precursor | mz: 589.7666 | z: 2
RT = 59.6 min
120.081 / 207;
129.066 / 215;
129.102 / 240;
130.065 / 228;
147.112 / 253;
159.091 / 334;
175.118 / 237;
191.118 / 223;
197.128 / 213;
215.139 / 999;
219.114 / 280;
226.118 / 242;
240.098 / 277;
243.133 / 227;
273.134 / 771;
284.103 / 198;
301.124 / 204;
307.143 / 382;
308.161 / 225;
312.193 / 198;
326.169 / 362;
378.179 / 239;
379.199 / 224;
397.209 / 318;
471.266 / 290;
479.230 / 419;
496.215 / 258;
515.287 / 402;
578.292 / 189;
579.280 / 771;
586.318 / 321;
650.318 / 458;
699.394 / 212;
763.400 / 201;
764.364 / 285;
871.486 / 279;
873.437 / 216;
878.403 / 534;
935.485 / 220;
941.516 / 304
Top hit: NWNDAVTAC[Carbamidomethyl]K
P(correct): 99%
Next best: -
PTMs: carbamidomethylation on C9
Error: +0.0 ppm
Matched intensity: 32%
Cleavages seen: 7 of 9
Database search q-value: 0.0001
Protein match: CD209 antigen-like protein B (Cd209b, Q8CJ91)
Residues: 215-224
Species: Mus musculus
Measured neutral mass: 1177.519 Da
Fragment annotation: 147.112 (y1) | 307.143 (y2) | 378.179 (y3) | 479.230 (y4) | 578.292 (y5) | 764.364 (y7) | 878.403 (y8) | 301.124 (b2) | 129.102 (y1-H2O) | 284.103 (b2-NH3) | 273.134 (a2) | 159.091 (W immonium)
Looks chimeric with: EITALAPSTM[Oxidation]K (2+), giving 243.133 (b2) | 579.280 (y5) | 650.318 (y6) | 763.400 (y7) | 935.485 (y9)

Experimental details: Species sampled: Mus musculus. Sample conditions: genotype: wild type; material: spleen; extract: integral membrane fraction (carbonate-extracted); time: adult. Digestion: trypsin.